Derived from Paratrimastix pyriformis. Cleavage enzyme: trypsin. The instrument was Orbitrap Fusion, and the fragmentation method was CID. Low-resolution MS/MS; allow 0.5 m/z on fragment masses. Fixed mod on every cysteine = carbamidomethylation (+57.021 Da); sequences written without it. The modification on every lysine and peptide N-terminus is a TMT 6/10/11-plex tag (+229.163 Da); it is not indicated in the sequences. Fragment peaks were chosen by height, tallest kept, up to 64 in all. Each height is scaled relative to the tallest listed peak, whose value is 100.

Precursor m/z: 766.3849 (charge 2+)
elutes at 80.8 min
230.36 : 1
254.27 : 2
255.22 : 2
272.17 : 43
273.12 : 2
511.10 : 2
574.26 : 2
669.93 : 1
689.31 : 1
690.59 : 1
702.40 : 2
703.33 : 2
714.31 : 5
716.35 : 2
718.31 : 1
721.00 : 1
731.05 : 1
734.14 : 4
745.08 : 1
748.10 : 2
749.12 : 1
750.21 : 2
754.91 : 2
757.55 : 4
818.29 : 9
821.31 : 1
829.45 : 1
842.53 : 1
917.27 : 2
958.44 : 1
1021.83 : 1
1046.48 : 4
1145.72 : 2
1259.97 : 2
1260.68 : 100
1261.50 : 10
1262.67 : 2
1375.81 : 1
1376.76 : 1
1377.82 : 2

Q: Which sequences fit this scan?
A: {"AAAMEDVEVDPR": "99%"}

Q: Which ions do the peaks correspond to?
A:
* 272.17 = y2
* 714.31 = y6
* 818.29 = b6
* 1046.48 = b8
* 1145.72 = b9
* 1260.68 = b10
* 757.55 = precursor-H2O++
* 1261.50 = b10 isotope